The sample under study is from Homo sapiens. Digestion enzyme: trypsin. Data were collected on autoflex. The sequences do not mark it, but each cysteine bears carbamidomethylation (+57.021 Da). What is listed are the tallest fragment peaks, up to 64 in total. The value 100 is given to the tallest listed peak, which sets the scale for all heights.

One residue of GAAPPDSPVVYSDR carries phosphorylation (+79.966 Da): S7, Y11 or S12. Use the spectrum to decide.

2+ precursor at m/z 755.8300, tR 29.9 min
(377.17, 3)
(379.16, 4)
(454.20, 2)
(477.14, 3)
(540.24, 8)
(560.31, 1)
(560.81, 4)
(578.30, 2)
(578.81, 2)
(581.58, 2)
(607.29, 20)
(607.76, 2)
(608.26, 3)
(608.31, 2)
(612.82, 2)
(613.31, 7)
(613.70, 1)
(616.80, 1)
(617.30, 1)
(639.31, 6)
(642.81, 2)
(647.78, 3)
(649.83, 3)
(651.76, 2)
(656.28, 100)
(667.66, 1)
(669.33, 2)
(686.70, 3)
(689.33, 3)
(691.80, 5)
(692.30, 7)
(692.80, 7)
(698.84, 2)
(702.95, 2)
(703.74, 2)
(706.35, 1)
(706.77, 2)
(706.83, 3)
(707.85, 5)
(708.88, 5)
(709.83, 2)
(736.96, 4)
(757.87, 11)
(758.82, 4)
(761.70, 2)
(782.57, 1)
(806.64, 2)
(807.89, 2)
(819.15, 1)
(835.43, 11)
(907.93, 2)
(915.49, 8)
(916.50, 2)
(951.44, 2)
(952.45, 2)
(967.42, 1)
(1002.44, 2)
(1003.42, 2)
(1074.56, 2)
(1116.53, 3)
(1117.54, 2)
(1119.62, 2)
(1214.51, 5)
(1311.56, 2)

Answer: S7 (GAAPPDS[Phospho]PVVYSDR). When tested against y(4) at 540.24, y(5) at 639.31 and y(7) at 835.43, the placement at S7 holds and the placement at Y11 does not. S7 fits y(4) at 540.24, y(5) at 639.31 and y(7) at 835.43; the alternative, S12, fails to.

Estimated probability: 0.99
Explained peaks: 377.17 is y(3); 540.24 is y(4); 639.31 is y(5); 835.43 is y(7); 1002.44 is y(8); 1214.51 is y(10); 607.76 is y(10)^2+; 1311.56 is y(11); 656.28 is y(11)^2+; 691.80 is y(12)^2+; 1116.53 is y(10)-H3PO4; 607.29 is y(11)-H3PO4^2+; 647.78 is y(11)-NH3^2+; 642.81 is y(12)-H3PO4^2+; 706.83 is prec-H3PO4^2+; 477.14 is int. PPDS[Phospho]; 608.26 is y(10)^2+ iso1; 692.30 is y(12)^2+ iso1; 692.80 is y(12)^2+ iso2